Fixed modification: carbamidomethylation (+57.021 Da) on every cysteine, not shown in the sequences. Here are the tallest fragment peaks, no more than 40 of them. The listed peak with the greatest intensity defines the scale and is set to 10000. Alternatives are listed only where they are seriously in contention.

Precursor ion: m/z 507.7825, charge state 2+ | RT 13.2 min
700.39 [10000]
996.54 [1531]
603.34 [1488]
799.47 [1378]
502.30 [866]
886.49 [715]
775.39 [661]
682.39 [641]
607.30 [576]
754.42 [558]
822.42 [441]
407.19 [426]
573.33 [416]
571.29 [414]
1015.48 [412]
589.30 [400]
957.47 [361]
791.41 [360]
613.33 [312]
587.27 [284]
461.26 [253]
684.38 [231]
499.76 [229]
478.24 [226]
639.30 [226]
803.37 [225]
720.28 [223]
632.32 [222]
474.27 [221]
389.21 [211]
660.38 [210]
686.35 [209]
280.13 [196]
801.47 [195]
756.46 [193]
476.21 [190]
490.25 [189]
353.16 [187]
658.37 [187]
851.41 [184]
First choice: QSVPTLVDR
How sure: 99%
Precursor error: -0.1 ppm; Explained intensity: 60%; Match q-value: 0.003; Measured neutral mass: 1013.550 Da; Peptide ends: one end was not made by the enzyme; Residues whose order the peaks leave open: V7-R9
Fragment assignments:
700.39 [10000] = y6
996.54 [1531] = unknown
603.34 [1488] = y5
799.47 [1378] = y7
502.30 [866] = y4
886.49 [715] = y8
775.39 [661] = unknown
682.39 [641] = y6-H2O
607.30 [576] = unknown
754.42 [558] = unknown
822.42 [441] = b8-H2O
407.19 [426] = unknown
573.33 [416] = unknown
571.29 [414] = unknown
1015.48 [412] = unknown
589.30 [400] = unknown
957.47 [361] = unknown
791.41 [360] = unknown
613.33 [312] = unknown
587.27 [284] = unknown
461.26 [253] = unknown
684.38 [231] = unknown
499.76 [229] = unknown
478.24 [226] = unknown
639.30 [226] = unknown
803.37 [225] = unknown
720.28 [223] = unknown
632.32 [222] = unknown
474.27 [221] = unknown
389.21 [211] = y3
660.38 [210] = unknown
686.35 [209] = unknown
280.13 [196] = unknown
801.47 [195] = unknown
756.46 [193] = unknown
476.21 [190] = unknown
490.25 [189] = unknown
353.16 [187] = unknown
658.37 [187] = unknown
851.41 [184] = unknown

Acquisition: The protease used was trypsin. The instrument in this experiment was timsTOF Pro.